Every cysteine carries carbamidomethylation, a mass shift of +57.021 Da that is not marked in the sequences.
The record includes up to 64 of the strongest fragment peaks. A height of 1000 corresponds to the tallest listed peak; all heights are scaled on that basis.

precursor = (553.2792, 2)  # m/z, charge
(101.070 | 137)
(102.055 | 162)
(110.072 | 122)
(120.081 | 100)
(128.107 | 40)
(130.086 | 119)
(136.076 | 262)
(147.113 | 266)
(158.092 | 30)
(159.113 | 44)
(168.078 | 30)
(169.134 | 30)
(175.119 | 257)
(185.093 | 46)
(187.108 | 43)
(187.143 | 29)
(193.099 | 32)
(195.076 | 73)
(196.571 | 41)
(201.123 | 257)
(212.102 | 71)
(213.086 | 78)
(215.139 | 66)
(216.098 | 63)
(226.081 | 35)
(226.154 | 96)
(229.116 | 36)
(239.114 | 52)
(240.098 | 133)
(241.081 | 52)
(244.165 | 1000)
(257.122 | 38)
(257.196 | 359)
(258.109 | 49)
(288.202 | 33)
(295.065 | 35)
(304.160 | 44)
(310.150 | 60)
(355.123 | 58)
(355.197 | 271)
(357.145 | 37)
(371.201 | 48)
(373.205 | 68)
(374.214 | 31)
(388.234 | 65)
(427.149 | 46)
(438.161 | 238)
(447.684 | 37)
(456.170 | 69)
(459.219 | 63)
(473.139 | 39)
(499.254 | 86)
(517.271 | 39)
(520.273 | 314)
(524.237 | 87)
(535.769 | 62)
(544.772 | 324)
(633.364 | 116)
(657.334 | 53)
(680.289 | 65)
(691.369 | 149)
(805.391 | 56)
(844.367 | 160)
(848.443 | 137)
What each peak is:
y1 147.113
y2 244.165
y3 373.205
y4 520.273
y5 633.364
y7 848.443
b2 258.109
y1-NH3 130.086
y2-H2O 226.154
y3-H2O 355.197
b2-H2O 240.098
b2-NH3 241.081
b3-NH3 355.123
b4-NH3 456.170
b7-H2O 844.367
a1 101.070
prec-NH3++ 544.772
int. TL-CO 187.143
int. TL 215.139
int. NT 216.098
E immonium 102.055
F immonium 120.081
Peptide: QENTLFEPK
Match probability: 99%
PTMs: none
Precursor error: -1.2 ppm
Matched intensity: 53%
Bonds covered: 6 of 8
Organism: Drosophila melanogaster
Order not shown by the fragments: Q1-E2, N3-T4

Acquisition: The sample is from Drosophila melanogaster. Proteomic analysis of sperm isolated from seminal vesicles of Drosophila melanogaster males to expand the sperm proteome. Sperm came from 7-day-old virgin and mated males, about 300 males pooled per replicate, with two biological replicates per condition planned. The sample: strain: w1118; material: sperm from seminal vesicles; time: 7 days old; medium: cornmeal medium. Digest: trypsin. The data come from Q Exactive.